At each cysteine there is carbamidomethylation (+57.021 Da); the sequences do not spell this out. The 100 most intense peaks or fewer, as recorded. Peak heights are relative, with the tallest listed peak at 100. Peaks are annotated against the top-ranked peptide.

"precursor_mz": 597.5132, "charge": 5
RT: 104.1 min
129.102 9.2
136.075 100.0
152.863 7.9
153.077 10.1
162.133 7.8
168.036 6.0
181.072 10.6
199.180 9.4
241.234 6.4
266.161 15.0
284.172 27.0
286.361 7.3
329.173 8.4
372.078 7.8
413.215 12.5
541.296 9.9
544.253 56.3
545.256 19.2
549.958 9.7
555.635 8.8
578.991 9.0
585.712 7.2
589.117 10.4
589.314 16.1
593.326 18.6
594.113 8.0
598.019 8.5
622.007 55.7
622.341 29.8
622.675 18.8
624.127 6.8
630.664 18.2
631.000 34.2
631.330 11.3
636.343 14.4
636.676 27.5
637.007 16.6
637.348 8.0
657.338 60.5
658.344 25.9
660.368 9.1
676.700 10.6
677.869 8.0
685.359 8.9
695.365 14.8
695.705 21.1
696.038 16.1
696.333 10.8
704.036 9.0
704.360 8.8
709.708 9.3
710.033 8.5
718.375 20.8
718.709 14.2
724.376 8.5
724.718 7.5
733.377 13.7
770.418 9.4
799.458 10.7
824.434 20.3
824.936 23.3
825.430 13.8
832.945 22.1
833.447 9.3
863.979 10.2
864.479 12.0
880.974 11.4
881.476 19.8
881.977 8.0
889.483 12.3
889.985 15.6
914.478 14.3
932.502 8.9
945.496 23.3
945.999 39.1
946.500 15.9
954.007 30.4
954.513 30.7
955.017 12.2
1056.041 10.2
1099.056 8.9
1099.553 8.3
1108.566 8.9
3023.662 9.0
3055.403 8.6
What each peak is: 136.075 = imm. Y | 657.338 = y5 | 544.253 = y4 | 945.999 = b16-17(2+)+i | 954.513 = b16(2+)+i | 954.007 = b16(2+) | 636.676 = b16(3+)+i | 284.172 = y2 | 658.344 = y5+i | 824.936 = b14-17(2+)+i | 945.496 = b16-17(2+) | 832.945 = b14(2+) | 824.434 = b14-17(2+) | 881.476 = b15-17(2+)+i | 545.256 = y4+i | 593.326 = b15(3+) | 637.007 = b16(3+)+2i | 946.500 = b16-17(2+)+2i | 889.985 = b15(2+)+i | 266.161 = y2-18 | 636.343 = b16(3+) | 914.478 = y8 | 413.215 = y3 | 889.483 = b15(2+) | 955.017 = b16(2+)+2i | 880.974 = b15-17(2+) | 181.072 = b1 | 153.077 = a1 | 770.418 = y6 | 709.708 = b18(3+) | 833.447 = b14(2+)+i | 129.102 = y1-18 | 1099.056 = b19-17(2+) | 555.635 = b14(3+) | 329.173 = y5(2+) | 1099.553 = b19-17(2+)+i | 881.977 = b15-17(2+)+2i | 594.113 = p-17(5+)
Top candidate: (carb)-HQTNVTSRLRDSLILEYGSLLMEHK
Conf.: 40%
Measured neutral mass: 2982.530 Da

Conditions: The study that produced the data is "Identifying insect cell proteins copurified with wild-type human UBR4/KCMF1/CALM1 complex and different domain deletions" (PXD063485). The specimen is from Trichoplusia ni. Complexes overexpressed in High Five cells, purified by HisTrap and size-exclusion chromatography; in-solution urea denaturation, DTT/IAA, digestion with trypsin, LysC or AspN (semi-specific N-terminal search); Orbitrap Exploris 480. The sample: strain: High Five cells; material: purified recombinant human UBR4/KCMF1/CALM1 complex with copurified insect proteins; extract: HisTrap affinity and size-exclusion purification. The peptides result from digestion with trypsin. Note that the data were acquired on Orbitrap Exploris 480 with HCD fragmentation.